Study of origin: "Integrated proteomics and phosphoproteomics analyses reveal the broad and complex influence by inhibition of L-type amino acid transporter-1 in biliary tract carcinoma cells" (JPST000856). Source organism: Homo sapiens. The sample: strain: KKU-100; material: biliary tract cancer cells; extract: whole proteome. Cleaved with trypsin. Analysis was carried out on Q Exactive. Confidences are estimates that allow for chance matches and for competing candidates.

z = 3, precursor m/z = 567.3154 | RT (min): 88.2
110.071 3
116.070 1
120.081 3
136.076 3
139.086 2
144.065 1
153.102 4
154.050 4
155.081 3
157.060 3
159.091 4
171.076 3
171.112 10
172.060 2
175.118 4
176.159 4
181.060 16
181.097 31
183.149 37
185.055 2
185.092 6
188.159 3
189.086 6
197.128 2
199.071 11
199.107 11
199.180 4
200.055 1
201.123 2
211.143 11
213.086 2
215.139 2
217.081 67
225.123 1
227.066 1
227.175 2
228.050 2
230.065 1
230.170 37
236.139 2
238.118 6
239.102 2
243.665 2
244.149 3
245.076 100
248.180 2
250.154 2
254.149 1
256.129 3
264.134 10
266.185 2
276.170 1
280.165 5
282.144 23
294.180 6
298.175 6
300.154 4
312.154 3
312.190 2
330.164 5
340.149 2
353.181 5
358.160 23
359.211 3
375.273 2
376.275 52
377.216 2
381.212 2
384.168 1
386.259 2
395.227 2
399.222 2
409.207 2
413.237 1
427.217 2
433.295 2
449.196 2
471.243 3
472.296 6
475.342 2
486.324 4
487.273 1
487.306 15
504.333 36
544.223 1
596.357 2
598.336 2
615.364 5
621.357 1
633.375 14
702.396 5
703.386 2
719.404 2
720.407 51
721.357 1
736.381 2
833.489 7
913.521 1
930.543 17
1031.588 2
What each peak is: 171.112 [internal PT-CO], 181.097 [internal PT-H2O], 183.149 [internal LP-CO], 199.107 [internal PT], 199.180 [internal IL-CO], 201.123 [internal IS], 211.143 [internal LP], 217.081 [a2], 227.066 [b2-H2O], 227.175 [internal IL], 230.170 [tag ion], 245.076 [b2], 280.165 [internal PIS-H2O], 282.144 [internal PTT-H2O], 294.180 [internal LPT-H2O], 298.175 [internal PIS], 300.154 [internal PTT], 312.190 [internal LPT], 330.164 [a3], 340.149 [b3-H2O], 358.160 [b3], 376.275 [y1], 399.222 [internal TPIS], 413.237 [internal LPTT], 427.217 [internal PISE], 471.243 [b4], 486.324 [y2-H2O], 487.306 [y2-NH3], 504.333 [y2], 615.364 [y3-H2O], 633.375 [y3], 702.396 [y4-H2O], 703.386 [y4-NH3], 720.407 [y4], 833.489 [y5], 913.521 [y6-NH3], 930.543 [y6], 1031.588 [y7]
Candidate sequences:
* DEILPTTPISEQK(tmt) | almost certain, 99%
Modified residues: a TMT 6/10/11-plex tag on K13 | Matched intensity: 76% | Observed mass: 1698.924 Da | Order taken from the database: D1-E2, P5-T6